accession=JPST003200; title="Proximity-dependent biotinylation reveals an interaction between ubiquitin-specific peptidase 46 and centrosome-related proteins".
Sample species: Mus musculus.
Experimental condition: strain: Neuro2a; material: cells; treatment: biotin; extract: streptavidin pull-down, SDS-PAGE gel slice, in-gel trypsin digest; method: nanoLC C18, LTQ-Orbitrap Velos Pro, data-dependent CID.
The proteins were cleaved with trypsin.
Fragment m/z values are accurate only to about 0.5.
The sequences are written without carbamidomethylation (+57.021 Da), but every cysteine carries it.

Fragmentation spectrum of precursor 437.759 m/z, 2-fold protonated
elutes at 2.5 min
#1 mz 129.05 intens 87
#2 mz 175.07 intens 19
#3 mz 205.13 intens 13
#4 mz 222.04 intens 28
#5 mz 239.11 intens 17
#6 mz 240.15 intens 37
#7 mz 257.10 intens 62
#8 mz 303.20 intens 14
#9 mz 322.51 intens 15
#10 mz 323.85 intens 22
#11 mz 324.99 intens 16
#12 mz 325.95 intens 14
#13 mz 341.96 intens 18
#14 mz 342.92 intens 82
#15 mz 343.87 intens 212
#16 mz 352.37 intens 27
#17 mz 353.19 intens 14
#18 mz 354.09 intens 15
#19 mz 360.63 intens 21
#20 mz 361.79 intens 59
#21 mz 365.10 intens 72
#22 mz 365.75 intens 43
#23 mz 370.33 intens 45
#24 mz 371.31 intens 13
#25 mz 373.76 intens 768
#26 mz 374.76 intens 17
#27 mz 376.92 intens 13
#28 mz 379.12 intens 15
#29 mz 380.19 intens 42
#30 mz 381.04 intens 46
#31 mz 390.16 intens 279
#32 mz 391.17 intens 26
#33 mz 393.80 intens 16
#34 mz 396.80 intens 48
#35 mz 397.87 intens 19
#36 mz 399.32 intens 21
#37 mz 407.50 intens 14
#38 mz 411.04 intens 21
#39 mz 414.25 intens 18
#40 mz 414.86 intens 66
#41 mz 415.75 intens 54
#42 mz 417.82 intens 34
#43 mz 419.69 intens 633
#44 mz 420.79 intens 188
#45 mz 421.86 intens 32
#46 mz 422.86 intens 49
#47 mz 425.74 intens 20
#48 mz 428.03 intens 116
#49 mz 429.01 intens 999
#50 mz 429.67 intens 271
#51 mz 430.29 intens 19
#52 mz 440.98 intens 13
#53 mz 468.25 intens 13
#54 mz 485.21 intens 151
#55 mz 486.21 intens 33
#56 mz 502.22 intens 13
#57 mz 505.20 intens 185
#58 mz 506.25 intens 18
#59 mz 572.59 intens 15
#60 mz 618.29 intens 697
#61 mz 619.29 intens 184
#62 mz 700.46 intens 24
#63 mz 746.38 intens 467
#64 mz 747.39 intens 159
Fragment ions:
390.16: y3 +SQR
505.20: y4 +D
618.29: y5 +I
746.38: y6 +K
373.76: y6++
257.10: b2 +KK
370.33: b3 +I
485.21: b4 +D
700.46: b6 +SQ
240.15: b2-NH3
352.37: b3-H2O
429.01: parent-H2O++
429.67: parent-NH3++
371.31: b3 isotope
391.17: y3 isotope
486.21: b4 isotope
506.25: y4 isotope
619.29: y5 isotope
747.39: y6 isotope
Candidate peptides:
1. KKIDSQR (0.99)
Modified residues: none | Monoisotopic mass: 873.5032 Da | Neutral mass: 873.503 Da